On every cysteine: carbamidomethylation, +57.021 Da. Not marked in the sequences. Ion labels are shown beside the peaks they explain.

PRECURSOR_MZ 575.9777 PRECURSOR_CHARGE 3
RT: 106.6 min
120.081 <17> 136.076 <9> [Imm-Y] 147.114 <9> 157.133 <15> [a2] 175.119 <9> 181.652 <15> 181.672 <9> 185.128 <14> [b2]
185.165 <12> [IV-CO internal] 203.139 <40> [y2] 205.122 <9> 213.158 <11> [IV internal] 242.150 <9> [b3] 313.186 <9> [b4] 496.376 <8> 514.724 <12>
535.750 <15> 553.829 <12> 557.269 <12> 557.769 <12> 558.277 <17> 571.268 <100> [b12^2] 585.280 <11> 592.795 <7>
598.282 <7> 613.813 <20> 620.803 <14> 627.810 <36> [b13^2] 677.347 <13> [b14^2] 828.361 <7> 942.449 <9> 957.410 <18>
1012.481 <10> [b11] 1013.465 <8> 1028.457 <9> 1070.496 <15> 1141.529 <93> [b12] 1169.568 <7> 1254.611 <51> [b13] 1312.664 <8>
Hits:
1) LAGAYGEHAAAEIVAVLA (90%)
Mods: none | Precursor error: +0.9 ppm | Explained intensity: 58% | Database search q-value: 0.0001 | From protein: Adenosine kinase (adoK, P9WID5) | Neutral mass: 1724.911 Da | Residues whose order the peaks leave open: L1-A2, Y5-A11, A15-V16, L17-A18

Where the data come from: The sample derives from Mycobacterium tuberculosis H37Rv. Digestion: trypsin. The data come from Orbitrap Eclipse.